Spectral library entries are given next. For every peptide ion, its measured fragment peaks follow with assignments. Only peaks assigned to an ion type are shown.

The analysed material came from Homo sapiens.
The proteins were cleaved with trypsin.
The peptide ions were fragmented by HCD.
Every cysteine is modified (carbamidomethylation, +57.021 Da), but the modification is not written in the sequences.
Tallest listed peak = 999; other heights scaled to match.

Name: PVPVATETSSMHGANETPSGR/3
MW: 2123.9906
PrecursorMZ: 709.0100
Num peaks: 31
110.073 58 Imm-H
169.136 999 a2
175.121 39 y1
197.131 441 b2
232.143 11 y2
268.169 131 internal PVA
294.186 13 b3
369.218 23 internal PVAT
399.204 15 y4-NH3
416.229 163 y4
498.264 19 internal PVATE
517.281 114 y5
643.637 24 y19(3+)
646.328 14 y6
665.803 12 y13(2+)
716.328 15 y14(2+)
760.370 58 y7
822.373 13 y16-H2O(2+)
846.389 17 b17-H2O(2+)
857.885 21 y17-H2O(2+)
858.387 45 y17-NH3(2+)
866.893 196 y17(2+)
888.426 246 y9
916.424 49 y18(2+)
955.950 23 y19-H2O(2+)
964.958 219 y19(2+)
1025.489 142 y10
1156.524 36 y11
1243.566 52 y12
1330.597 41 y13
1431.656 37 y14
Conf.: 99%

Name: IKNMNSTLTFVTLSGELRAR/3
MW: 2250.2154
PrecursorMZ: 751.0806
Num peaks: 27
120.081 65 Imm-F
175.119 72 y1
242.187 108 b2
246.092 49 internal NM
249.124 38 internal TF
356.230 69 b3
515.342 68 y4
624.856 44 y11(2+)
675.385 58 y12(2+)
675.885 66 y12(2+) isotope
713.388 107 y19(3+)
713.721 174 y19(3+) isotope
731.924 76 y13(2+)
771.414 76 y7-NH3
782.449 104 y14(2+)
782.951 112 y14(2+) isotope
788.445 43 y7
825.967 158 y15(2+)
826.466 209 y15(2+) isotope
882.986 339 y16(2+)
939.995 54 y17-NH3(2+)
948.506 346 y17(2+)
985.544 95 y9-NH3
996.527 50 y18-H2O(2+)
997.019 195 y18-NH3(2+)
1005.530 999 y18(2+)
1084.616 45 y10-NH3
Conf.: 99%

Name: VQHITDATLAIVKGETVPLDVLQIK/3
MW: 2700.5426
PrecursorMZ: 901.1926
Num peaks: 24
101.072 251 Imm-Q
110.072 572 Imm-H
129.103 999 y1-H2O
130.087 181 y1-NH3
147.114 324 y1
228.136 389 b2
260.198 173 y2
326.172 237 internal PLD
365.194 708 b3
388.257 71 y3
478.281 234 b4
525.786 200 b10(2+)
600.408 141 y5
666.383 124 internal PLDVLQ
720.431 237 y13(2+)
825.483 472 y23(3+)
925.578 560 y8
1050.560 357 b10
1112.658 384 y21(2+)
1169.178 267 y22(2+)
1237.712 302 y23(2+)
1262.704 70 b12
1311.759 455 y12
1439.860 261 y13
Conf.: 99%

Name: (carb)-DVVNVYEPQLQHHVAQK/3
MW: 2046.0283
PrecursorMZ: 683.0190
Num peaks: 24
101.072 98 Imm-Q
102.056 54 Imm-E
110.072 149 Imm-H
129.103 429 y1-H2O
130.087 85 y1-NH3
136.076 381 Imm-Y
147.114 162 y1
159.041 110 b1
230.115 171 a2
258.110 999 b2
313.188 146 internal VVN
329.183 94 a3
346.210 143 y3
357.178 305 b3
471.222 148 b4
593.329 748 y10(2+)
648.844 188 y11-H2O(2+)
719.392 123 y6
739.386 527 y12(2+)
788.919 53 y13(2+)
845.936 339 y14(2+)
886.958 87 y15-NH3(2+)
895.469 159 y15(2+)
1185.652 411 y10
Conf.: 99%